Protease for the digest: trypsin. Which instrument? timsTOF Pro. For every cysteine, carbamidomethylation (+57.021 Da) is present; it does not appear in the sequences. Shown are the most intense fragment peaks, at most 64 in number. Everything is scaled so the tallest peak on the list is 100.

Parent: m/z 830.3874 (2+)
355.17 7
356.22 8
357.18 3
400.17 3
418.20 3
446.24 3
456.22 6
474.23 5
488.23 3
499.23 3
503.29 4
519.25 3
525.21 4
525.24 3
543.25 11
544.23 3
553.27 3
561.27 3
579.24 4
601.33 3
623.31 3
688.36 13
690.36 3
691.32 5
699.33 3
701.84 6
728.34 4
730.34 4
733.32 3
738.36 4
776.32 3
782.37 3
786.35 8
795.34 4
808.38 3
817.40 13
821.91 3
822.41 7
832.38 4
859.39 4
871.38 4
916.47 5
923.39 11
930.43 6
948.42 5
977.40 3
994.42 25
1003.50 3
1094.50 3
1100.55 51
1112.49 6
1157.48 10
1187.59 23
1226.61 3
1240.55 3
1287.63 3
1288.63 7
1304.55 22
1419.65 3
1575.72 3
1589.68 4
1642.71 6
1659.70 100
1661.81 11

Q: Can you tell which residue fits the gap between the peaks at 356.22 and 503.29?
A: For a gap of 147.07, the match is phenylalanine (F), with residue mass 147.07.

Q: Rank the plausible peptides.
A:
#1 ELIFYAEM[+15.9949]QTENR, probability 0.99

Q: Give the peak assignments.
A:
* 418.20 = y3
* 519.25 = y4
* 923.39 = y7
* 994.42 = y8
* 1157.48 = y9
* 579.24 = y9^2
* 1304.55 = y10
* 356.22 = b3
* 503.29 = b4
* 730.34 = y6-CH4SO
* 776.32 = y6-H2O
* 859.39 = y7-CH4SO
* 977.40 = y8-NH3
* 1240.55 = y10-CH4SO

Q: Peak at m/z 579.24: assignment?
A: The peak at m/z 579.24 is the ion y9^2, which here means the last 9 residues (YAEMQTENR), charge 2+.